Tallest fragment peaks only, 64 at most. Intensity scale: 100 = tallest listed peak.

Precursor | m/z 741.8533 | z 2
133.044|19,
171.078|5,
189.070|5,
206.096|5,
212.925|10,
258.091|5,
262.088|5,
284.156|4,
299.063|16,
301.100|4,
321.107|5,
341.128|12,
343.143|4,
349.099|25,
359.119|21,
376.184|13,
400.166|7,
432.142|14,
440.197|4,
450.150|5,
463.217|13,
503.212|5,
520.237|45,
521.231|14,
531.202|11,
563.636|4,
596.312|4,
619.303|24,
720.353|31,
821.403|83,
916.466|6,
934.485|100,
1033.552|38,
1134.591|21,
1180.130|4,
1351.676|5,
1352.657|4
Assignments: 376.184 (y3), 463.217 (y4), 520.237 (y5), 619.303 (y6), 720.353 (y7), 821.403 (y8), 934.485 (y9), 1033.552 (y10), 1134.591 (y11), 1351.676 (y13), 189.070 (b2), 349.099 (b3), 450.150 (b4), 503.212 (y5-NH3), 916.466 (y9-H2O), 432.142 (b4-H2O), 531.202 (b5-H2O), 321.107 (a3), 262.088 (internal C(+57.02)T), 133.044 (C(cam) immonium)
Proposed sequence: MGC(+57.02)TVITTVGSNDK, 0.99
PTMs: carbamidomethylation on C3
Molecular formula: C59H103N17O23S2
Calculated monoisotopic mass: 1481.6854 Da
Precursor mass error: +4.5 ppm
Cleavages seen: 11 of 13
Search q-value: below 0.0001
Protein: Alcohol dehydrogenase, zinc-containing (BruAb1_0864, Q57DQ4)
Residues: 189-202
Precursor neutral mass: 1481.692 Da
Order taken from the database: N12-K14

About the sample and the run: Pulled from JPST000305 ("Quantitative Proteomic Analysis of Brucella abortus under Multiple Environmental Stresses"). The biological source of the sample is Brucella abortus. Experimental condition: strain: 104-M; material: cells. The enzyme used for digestion was trypsin. The spectra were recorded on Q Exactive.